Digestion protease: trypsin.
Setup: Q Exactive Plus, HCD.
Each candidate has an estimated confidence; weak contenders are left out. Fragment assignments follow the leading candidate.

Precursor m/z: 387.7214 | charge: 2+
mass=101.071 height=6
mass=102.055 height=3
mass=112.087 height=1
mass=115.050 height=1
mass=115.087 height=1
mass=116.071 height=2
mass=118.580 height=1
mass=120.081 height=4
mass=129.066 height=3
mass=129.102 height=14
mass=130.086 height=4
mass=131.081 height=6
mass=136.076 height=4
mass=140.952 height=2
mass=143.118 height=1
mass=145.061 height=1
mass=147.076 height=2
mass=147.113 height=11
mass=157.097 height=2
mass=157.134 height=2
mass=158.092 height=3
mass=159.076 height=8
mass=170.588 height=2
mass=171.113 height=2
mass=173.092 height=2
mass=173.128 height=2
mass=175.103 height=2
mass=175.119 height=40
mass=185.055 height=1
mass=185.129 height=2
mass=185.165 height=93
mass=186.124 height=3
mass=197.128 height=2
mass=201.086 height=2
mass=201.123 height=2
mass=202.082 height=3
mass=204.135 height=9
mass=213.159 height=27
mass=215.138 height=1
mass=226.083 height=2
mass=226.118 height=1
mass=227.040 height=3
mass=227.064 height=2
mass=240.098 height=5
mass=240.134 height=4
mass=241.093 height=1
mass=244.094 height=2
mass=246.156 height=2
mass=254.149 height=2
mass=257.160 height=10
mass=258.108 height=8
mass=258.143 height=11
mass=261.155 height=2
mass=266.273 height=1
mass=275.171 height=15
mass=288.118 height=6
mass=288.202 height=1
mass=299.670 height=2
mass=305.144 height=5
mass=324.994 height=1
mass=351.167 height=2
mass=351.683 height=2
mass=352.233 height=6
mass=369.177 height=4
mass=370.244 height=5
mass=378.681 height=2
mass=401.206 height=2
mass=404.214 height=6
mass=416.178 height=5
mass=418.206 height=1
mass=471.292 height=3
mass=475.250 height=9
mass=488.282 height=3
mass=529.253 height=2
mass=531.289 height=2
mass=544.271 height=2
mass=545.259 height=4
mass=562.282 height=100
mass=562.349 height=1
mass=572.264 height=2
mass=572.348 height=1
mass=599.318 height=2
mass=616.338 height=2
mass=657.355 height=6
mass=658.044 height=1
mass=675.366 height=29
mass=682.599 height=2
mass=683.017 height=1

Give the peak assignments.
147.113 (y1), 275.171 (y2), 404.214 (y3), 475.250 (y4), 562.282 (y5), 675.366 (y6), 213.159 (b2), 129.102 (y1-H2O), 130.086 (y1-NH3), 257.160 (y2-H2O), 258.143 (y2-NH3), 544.271 (y5-H2O), 545.259 (y5-NH3), 657.355 (y6-H2O), 185.165 (a2), 131.081 (SA-CO internal), 159.076 (SA internal), 173.092 (AE-CO internal), 173.128 (LS-CO internal), 201.086 (AE internal), 201.123 (LS internal), 240.098 (EQ-H2O internal), 258.108 (EQ internal), 288.118 (SAE internal), 401.206 (LSAE internal), 416.178 (SAEQ internal), 101.071 (imm Q), 102.055 (imm E)

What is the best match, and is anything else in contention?
* VLSAEQK, 99%

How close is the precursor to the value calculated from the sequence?
From the calculated m/z, 387.7214, an error of -0.1 ppm follows.

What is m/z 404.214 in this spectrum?
You are looking at y3 at m/z 404.214, which corresponds to the last 3 residues (EQK), charge 1+.